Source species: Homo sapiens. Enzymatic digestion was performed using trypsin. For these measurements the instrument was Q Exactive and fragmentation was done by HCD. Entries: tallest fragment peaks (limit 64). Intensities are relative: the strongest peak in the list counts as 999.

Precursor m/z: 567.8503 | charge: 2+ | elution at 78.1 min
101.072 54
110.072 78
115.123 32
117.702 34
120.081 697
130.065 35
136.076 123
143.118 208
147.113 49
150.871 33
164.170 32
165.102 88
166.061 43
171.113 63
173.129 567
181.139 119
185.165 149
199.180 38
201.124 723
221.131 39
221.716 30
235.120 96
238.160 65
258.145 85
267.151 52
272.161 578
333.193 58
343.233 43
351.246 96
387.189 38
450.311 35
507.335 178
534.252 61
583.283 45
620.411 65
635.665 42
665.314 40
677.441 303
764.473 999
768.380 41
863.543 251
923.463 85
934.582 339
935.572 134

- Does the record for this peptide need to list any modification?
  Yes, report a heavy SILAC label on R12.

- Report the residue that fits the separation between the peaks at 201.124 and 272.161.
  The interval measures 71.037 and matches alanine (A), residue mass 71.037.

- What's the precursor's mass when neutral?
  M = (m/z − 1.00728) × 2 = 1133.686 Da.

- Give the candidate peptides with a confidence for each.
  1. SLAVSGLGVIGR[Label:13C(6)], 99%

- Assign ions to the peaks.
  181.139 [y1] | 238.160 [y2] | 351.246 [y3] | 450.311 [y4] | 507.335 [y5] | 677.441 [y7] | 764.473 [y8] | 863.543 [y9] | 934.582 [y10] | 201.124 [b2] | 272.161 [b3] | 173.129 [a2] | 143.118 [int AV-CO] | 171.113 [int AV] | 258.145 [int AVS]

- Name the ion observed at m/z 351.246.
  That peak, m/z 351.246, is y3: the last 3 residues (IGR), charge 1+.